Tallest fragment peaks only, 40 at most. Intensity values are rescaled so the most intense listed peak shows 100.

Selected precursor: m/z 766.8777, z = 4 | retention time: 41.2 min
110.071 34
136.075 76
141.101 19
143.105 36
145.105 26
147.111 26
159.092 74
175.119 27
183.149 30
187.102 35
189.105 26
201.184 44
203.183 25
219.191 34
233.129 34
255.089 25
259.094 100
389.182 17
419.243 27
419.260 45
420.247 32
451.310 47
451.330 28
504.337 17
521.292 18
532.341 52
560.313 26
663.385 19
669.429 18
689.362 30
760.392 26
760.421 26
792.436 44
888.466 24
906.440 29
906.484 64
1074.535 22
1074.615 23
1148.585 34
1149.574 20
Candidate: [iTRAQ8plex]-NIMENPAWYTQYTPYQAEISQGR (99%)
Molecular formula: C130[13C]7H202N35[15N]O42S | Calculated monoisotopic mass: 3063.4703 Da | Bond coverage: 12 of 22 | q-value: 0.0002 | Taxon: Arachis hypogaea | Precursor neutral mass: 3063.482 Da | Order not fixed by the main ion series: P6-A7, W8-T13, P14-Y15, I19-G22
What each peak is: 136.075 = imm(Y) | 159.092 = imm(W) | 175.119 = y1 | 389.182 = internal PYQ | 419.260 = b1 | 504.337 = a2 | 532.341 = b2 | 560.313 = y5 | 663.385 = b3 | 689.362 = y6 | 760.392 = y7 | 792.436 = b4 | 888.466 = y8 | 906.484 = b5 | 1074.535 = b7 | 1148.585 = y10

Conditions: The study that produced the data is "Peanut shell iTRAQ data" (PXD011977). The material is from Arachis hypogaea. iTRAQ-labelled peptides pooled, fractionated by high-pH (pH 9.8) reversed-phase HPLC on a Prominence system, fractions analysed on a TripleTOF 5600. Sample details: run type: fraction series; material: shell; extract: high-pH reversed-phase peptide fraction; itraq channels: mixed treatment conditions. Proteolysis: trypsin. Analysis was carried out on TripleTOF 5600.